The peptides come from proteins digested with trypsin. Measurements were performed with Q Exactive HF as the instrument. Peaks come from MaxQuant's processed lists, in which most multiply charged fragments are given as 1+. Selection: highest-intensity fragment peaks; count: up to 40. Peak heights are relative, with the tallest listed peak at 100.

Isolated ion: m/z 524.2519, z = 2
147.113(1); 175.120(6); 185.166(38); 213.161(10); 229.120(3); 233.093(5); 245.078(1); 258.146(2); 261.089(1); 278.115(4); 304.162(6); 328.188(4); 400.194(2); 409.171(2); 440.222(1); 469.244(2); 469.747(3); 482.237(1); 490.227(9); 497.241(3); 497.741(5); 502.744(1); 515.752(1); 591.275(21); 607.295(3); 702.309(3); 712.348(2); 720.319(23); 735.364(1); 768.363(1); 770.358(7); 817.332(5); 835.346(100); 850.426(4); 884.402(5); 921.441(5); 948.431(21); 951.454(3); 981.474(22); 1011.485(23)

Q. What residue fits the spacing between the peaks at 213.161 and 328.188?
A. With a residue mass of 115.027, aspartate (D) matches the gap of 115.027.

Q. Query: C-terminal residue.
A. R, that is, arginine.

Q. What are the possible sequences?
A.
* VLDETGEER (confidence 0.99)

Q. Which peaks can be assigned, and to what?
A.
mz,ion
835.346,y7
185.166,a2
720.319,y6
948.431,y8
591.275,y5
213.161,b2
490.227,y4
304.162,y2
175.120,y1
817.332,y7-H2O
328.188,b3
229.120,internal-LD
702.309,y6-H2O
409.171,y7-H2O++
245.078,internal-DE

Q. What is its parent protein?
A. HBS1-like protein (Hbs1l, Q69ZS7), residues 310 to 318.

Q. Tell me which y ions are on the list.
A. y1, y2, y4, y5, y6, y7 and y8.